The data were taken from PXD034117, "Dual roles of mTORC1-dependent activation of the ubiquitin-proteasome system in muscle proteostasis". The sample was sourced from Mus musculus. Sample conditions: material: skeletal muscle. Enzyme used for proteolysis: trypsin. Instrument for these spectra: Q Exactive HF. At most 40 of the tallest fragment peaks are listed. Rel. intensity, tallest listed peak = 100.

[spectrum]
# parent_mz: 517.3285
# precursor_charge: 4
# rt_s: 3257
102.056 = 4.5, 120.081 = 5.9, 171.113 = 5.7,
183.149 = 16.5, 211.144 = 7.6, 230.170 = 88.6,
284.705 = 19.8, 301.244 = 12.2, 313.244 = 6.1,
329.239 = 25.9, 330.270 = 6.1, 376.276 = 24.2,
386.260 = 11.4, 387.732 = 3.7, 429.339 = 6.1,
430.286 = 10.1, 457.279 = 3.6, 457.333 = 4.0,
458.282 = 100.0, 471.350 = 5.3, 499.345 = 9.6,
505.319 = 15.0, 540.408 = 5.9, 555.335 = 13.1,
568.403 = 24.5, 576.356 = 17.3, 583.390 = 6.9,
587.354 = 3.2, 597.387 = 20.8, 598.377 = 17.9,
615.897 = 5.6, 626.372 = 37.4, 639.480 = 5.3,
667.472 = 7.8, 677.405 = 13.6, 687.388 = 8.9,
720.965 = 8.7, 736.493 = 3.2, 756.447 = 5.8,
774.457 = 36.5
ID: [TMT6plex]-VEPAPLK[TMT6plex]VPTAEK[TMT6plex] - 0.99
PTMs: a TMT 6/10/11-plex tag on the N-terminus, a TMT 6/10/11-plex tag on K7 and a TMT 6/10/11-plex tag on K13
Molecular formula: C87[13C]12H167N18[15N]3O25
Monoisotopic mass: 2065.2756 Da
Mass error: +4.5 ppm
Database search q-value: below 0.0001
Protein: Titin (Ttn, A2ASS6)
Position in protein: 12709-12721
Measured neutral mass: 2065.285 Da
Peak identities: 102.056 is imm. E | 183.149 is internal PL-CO | 211.144 is internal PL | 230.170 is intact tag | 301.244 is a1 | 329.239 is b1 | 376.276 is y1 | 387.732 is y5++ | 429.339 is internal K[TMT6plex]V-CO | 430.286 is a2 | 457.333 is internal K[TMT6plex]V | 458.282 is b2 | 471.350 is internal LK[TMT6plex] | 505.319 is y2 | 555.335 is b3 | 568.403 is internal PLK[TMT6plex] | 576.356 is y3 | 597.387 is b7++ | 598.377 is a4 | 615.897 is y7++ | 626.372 is b4 | 667.472 is internal PLK[TMT6plex]V | 677.405 is y4 | 720.965 is y9++ | 736.493 is internal PAPLK[TMT6plex] | 756.447 is y5-H2O | 774.457 is y5